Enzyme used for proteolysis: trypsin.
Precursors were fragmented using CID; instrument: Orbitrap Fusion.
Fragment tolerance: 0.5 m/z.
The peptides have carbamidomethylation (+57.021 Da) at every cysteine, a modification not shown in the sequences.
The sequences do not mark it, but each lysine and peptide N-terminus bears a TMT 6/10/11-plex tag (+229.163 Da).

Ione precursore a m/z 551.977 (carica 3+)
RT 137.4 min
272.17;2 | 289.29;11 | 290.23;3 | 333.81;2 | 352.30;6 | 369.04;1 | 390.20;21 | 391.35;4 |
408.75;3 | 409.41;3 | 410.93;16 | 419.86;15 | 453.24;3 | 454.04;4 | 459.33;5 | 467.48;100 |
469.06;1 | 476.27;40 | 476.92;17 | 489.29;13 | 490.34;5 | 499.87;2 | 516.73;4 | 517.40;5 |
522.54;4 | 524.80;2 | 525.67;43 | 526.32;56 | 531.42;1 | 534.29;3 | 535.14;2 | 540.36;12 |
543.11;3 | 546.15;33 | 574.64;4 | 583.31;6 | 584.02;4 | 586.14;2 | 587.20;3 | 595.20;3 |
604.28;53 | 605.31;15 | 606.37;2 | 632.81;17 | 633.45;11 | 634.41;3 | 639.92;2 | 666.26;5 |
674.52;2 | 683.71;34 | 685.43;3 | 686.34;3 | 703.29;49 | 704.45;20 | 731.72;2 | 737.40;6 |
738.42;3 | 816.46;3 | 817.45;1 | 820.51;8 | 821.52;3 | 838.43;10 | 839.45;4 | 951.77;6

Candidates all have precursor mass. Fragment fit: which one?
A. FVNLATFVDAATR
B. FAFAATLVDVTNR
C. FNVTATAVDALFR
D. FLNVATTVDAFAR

B - FAFAATLVDVTNR. Looking at matched b and y ions, we get 5 for A, 14 for B, 0 for C and 8 for D.

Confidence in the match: 0.99
Peak annotations:
m/z 467.48: b7-H2O 2+
m/z 604.28: y5
m/z 703.29: y6
m/z 525.67: b8 2+
m/z 476.27: b7 2+
m/z 683.71: b11 2+
m/z 546.15: p-H2O 3+
m/z 390.20: y3
m/z 704.45: y6 iso1
m/z 632.81: b10 2+
m/z 410.93: b6-H2O 2+
m/z 419.86: b6 2+
m/z 605.31: y5 iso1
m/z 489.29: y4
m/z 289.29: y2
m/z 838.43: b6
m/z 352.30: y6 2+
m/z 737.40: b5
m/z 583.31: b9 2+
m/z 490.34: y4 iso1
m/z 459.33: y8 2+
m/z 839.45: b6 iso1
m/z 391.35: y3 iso1
m/z 738.42: b5 iso1
m/z 816.46: y7
m/z 408.75: y7 2+
m/z 272.17: y2-NH3
m/z 817.45: y7 iso1